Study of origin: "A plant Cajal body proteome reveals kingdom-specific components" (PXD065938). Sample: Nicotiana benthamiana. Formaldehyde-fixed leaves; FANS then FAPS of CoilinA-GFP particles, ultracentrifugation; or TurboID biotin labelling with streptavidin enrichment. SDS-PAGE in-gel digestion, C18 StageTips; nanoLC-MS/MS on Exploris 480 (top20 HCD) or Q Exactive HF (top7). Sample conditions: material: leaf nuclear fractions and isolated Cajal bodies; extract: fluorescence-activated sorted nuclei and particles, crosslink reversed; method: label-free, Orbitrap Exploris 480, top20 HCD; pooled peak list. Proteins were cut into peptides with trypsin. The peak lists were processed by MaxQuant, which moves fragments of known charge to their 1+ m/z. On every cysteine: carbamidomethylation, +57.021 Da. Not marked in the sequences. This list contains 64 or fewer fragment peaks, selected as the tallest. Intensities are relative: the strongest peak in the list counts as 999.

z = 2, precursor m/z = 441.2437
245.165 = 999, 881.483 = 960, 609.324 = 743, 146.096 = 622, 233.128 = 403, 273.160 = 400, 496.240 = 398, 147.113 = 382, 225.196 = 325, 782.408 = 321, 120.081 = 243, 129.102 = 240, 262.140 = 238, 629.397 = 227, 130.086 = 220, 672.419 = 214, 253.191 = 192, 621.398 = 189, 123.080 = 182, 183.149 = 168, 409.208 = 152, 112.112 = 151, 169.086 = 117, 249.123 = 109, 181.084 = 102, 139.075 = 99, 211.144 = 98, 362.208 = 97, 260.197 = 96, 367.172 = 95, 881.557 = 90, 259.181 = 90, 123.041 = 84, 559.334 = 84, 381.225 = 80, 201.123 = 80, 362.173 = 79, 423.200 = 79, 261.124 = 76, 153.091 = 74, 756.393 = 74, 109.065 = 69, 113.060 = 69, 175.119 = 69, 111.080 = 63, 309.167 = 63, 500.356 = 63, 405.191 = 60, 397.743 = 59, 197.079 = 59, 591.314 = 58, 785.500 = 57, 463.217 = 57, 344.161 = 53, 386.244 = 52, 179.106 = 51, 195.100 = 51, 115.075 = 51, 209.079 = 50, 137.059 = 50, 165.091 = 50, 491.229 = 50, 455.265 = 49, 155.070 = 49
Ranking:
  (+26)-VFLSFDK (moderate)
Measured neutral mass: 880.473 Da
Explained peaks:
120.081 F immonium
129.102 y1-H2O
130.086 y1-NH3
147.113 y1
245.165 a2
262.140 y2
273.160 b2
386.244 b3
409.208 y3
455.265 b4-H2O
463.217 int. LSFD
496.240 y4
591.314 y5-H2O
609.324 y5
756.393 y6